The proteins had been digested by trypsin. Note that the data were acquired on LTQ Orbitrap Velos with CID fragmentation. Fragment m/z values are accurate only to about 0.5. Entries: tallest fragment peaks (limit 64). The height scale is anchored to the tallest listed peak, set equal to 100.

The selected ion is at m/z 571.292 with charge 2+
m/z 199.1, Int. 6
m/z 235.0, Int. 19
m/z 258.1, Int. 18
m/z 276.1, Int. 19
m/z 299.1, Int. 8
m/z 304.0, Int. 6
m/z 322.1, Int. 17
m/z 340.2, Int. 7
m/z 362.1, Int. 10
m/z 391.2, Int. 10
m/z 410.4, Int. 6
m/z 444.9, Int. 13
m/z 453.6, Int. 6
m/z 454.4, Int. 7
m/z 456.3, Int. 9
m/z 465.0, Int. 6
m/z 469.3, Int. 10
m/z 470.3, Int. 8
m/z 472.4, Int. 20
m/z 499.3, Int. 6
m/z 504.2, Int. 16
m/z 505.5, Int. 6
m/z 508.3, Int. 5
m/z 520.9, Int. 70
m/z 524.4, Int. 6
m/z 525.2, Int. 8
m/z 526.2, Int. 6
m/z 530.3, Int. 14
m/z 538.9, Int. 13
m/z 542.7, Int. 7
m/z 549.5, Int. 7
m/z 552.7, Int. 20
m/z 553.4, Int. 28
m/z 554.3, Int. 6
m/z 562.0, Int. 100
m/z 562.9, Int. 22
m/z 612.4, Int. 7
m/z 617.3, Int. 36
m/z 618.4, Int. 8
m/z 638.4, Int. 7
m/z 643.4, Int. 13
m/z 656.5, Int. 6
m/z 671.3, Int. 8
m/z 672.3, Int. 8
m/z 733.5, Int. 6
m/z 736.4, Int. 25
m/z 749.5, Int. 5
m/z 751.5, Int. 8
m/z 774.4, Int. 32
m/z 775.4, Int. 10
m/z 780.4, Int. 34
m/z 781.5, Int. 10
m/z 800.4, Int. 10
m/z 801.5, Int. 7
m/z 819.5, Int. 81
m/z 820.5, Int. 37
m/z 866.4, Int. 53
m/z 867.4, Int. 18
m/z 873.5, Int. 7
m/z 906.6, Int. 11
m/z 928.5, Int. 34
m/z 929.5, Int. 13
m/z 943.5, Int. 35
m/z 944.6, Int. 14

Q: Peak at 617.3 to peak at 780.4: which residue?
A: A residue mass of 163.1, that of tyrosine (Y), matches the observed gap of 163.1.

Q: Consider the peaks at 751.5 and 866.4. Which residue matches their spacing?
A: The gap is 114.9, which matches aspartate (D), residue mass 115.0.

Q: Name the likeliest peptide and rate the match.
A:
  TPYYLIDEK, confident, 99%

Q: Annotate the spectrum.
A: {"199.1": "b2", "258.1": "y2-H2O", "276.1": "y2", "362.1": "b3", "391.2": "y3", "472.4": "y7 2+", "504.2": "y4", "520.9": "y8 2+", "525.2": "b4", "562.0": "precursor-H2O 2+", "617.3": "y5", "618.4": "y5 M+1", "638.4": "b5", "733.5": "b6-H2O", "751.5": "b6", "780.4": "y6", "781.5": "y6 M+1", "866.4": "b7", "867.4": "b7 M+1", "943.5": "y7", "944.6": "y7 M+1"}

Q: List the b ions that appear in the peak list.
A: b2, b3, b4, b5, b6 and b7.